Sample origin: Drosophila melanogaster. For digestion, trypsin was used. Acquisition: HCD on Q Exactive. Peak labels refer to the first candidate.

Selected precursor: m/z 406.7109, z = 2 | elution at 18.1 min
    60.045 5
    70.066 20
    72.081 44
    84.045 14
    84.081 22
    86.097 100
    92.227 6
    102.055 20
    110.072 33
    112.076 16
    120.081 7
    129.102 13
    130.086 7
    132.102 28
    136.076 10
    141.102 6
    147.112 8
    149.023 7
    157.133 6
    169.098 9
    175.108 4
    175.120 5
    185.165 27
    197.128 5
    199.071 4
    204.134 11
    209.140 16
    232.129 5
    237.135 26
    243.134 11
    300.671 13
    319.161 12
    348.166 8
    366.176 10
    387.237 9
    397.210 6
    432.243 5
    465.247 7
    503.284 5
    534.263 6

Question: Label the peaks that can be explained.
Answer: 86.10 L/I immonium, 72.08 V immonium, 110.07 H immonium, 132.10 y1, 237.14 b2, 102.06 E immonium, 209.14 a2, 84.05 E-H2O immonium, 243.13 y2-H2O, 366.18 b3, 348.17 b3-H2O, 465.25 b4, 534.26 b5-H2O, 60.05 S immonium

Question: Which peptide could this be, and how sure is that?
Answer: HVEVSEL [fairly confident]

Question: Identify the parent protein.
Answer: Larval serum protein 1 alpha chain (Lsp1alpha, P11995), residues 547 to 553.